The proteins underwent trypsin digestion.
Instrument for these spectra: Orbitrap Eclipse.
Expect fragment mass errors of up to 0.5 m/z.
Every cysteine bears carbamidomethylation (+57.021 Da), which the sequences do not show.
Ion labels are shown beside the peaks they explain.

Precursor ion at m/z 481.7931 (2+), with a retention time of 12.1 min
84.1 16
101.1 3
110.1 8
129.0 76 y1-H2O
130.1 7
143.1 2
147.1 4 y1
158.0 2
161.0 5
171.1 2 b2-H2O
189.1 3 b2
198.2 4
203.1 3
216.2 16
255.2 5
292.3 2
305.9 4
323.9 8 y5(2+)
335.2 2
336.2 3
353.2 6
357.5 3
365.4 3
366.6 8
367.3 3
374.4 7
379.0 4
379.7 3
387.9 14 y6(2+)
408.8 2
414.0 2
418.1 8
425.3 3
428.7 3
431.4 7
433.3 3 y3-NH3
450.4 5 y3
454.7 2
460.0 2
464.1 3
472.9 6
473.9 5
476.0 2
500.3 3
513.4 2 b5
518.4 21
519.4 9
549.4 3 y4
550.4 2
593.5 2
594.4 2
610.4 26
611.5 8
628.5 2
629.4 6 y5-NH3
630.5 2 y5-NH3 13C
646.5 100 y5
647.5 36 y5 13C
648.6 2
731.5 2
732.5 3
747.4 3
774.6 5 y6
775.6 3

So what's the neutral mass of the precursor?
Using (m/z − 1.00728) × 2, the mass is 961.572 Da.

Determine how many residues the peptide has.
8 residues.

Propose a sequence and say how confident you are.
  TSKPVFRK (0.99)